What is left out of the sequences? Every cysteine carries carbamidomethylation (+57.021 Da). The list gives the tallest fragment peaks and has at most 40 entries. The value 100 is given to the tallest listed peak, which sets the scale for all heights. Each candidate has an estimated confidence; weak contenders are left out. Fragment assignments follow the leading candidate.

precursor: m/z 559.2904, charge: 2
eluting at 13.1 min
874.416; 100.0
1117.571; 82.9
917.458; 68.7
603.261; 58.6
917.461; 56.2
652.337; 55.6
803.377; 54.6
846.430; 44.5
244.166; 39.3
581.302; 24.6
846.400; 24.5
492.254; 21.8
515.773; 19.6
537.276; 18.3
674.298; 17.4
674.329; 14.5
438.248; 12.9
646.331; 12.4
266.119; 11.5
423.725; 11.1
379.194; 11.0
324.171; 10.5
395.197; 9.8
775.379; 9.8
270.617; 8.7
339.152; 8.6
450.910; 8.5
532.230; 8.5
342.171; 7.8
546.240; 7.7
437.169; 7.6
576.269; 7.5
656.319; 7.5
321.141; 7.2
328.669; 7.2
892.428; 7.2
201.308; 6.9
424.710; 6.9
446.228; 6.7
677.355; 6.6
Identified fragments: y2 +PK at 244.166; y5 +HEA at 581.302; y6 +A at 652.337; y7^2 +H at 395.197; y8 +G at 846.430; y9 +A at 917.458; y10^2 +L at 515.773; b6 at 537.276; b7 +H at 674.329; b8 +E at 803.377; b9 +A at 874.416; b7-H2O at 656.319; b7-H2O^2 at 328.669; a8 at 775.379; precursor at 1117.571
Candidate: SLAGHAHEAPK
Certainty: firm, 99%
Monoisotopic mass: 1116.5676 Da; Error: -1.2 ppm; Matched intensity: 61%; Backbone bonds with an ion: 9 of 10; Protein match: Thiol:disulfide interchange protein DsbD (CCNA_00217, A0A0H3C693); Organism: Caulobacter vibrioides; Precursor neutral mass: 1116.566 Da

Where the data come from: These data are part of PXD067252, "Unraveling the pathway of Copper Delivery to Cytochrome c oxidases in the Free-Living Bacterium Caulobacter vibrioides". The sample was obtained from Caulobacter vibrioides NA1000. The sample: strain: NA1000; material: whole cells. Proteins were cut into peptides with trypsin. The mass spectrometer used for acquisition was timsTOF Pro.